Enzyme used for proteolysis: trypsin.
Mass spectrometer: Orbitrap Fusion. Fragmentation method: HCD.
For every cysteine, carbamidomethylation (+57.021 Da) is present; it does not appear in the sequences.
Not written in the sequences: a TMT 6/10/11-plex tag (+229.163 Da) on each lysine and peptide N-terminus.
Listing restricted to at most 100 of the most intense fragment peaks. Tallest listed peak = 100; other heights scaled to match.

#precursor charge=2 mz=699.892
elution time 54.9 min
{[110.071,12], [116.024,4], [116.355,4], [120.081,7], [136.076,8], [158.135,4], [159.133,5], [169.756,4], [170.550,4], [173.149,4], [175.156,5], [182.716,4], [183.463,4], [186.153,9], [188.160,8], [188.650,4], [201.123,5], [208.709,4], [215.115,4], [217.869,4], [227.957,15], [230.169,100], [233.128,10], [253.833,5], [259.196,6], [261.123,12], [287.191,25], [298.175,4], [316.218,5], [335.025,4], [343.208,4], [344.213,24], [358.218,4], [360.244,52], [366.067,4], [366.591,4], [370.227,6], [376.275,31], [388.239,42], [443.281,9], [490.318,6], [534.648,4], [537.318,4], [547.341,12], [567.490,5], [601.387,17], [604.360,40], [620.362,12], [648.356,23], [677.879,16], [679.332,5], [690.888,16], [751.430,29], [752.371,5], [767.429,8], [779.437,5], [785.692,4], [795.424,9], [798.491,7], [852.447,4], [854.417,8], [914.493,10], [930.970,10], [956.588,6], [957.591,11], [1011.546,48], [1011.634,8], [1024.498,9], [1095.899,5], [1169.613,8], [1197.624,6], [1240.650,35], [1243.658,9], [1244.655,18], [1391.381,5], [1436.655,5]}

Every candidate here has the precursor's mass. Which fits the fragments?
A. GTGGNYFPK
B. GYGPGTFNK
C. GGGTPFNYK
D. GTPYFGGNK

D, sequence GTPYFGGNK.

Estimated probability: 0.99
Identified fragments:
m/z 230.17: cleaved tag
m/z 360.24: a2
m/z 1011.55: y7
m/z 388.24: b2
m/z 604.36: y4
m/z 376.28: y1
m/z 751.43: y5
m/z 287.19: b1
m/z 648.36: b4
m/z 690.89: precursor-H2O++
m/z 261.12: int PY
m/z 547.34: y3
m/z 620.36: a4
m/z 233.13: int PY-CO
m/z 914.49: y6
m/z 795.42: b5
m/z 767.43: a5
m/z 136.08: Imm-Y
m/z 120.08: Imm-F
m/z 370.23: b2-H2O
m/z 259.20: a1
m/z 490.32: y2
m/z 852.45: b6